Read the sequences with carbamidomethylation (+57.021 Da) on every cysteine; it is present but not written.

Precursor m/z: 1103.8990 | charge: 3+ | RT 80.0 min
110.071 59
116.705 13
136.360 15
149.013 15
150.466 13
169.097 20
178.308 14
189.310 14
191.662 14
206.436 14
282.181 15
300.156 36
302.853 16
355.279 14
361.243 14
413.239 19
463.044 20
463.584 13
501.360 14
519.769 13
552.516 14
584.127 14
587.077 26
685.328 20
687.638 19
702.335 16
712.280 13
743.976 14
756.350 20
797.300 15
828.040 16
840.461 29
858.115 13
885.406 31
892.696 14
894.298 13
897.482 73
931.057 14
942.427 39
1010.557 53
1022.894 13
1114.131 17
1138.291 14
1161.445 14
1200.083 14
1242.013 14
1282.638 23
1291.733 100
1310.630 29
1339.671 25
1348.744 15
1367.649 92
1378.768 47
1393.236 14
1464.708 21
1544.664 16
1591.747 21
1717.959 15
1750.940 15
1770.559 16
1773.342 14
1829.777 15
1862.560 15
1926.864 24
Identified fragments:
1291.733: y13
1367.649: b15
897.482: y9
1010.557: y10
1378.768: y14
942.427: b10
885.406: b9
1310.630: b14
840.461: y8
1282.638: a14
1464.708: b16
685.328: b7
756.350: b8
282.181: internal PAL
Best candidate: RGSGTPEAEGPLSAGPPPCLSPALLGPLSSPSPR (90%)
Modifications: only the fixed ones
Intensity explained: 41%
Cleavages seen: 12 of 33
Organism: Homo sapiens
Precursor neutral mass: 3308.675 Da
Order taken from the database: R1-E7, P11-A14, P17-L20, P22-L24, P27-R34

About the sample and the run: Organism(s): Homo sapiens. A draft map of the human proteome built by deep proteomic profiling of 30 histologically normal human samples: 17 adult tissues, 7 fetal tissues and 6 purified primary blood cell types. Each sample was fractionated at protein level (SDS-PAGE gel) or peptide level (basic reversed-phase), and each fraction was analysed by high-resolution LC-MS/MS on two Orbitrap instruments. Experimental condition: clinical group: histologically normal; time: adult; material: heart; extract: basic reversed-phase peptide fractionation; method: basic reversed-phase fractionation, LTQ Orbitrap Elite; fraction: 13. The proteins had been digested by trypsin. Acquired with HCD fragmentation.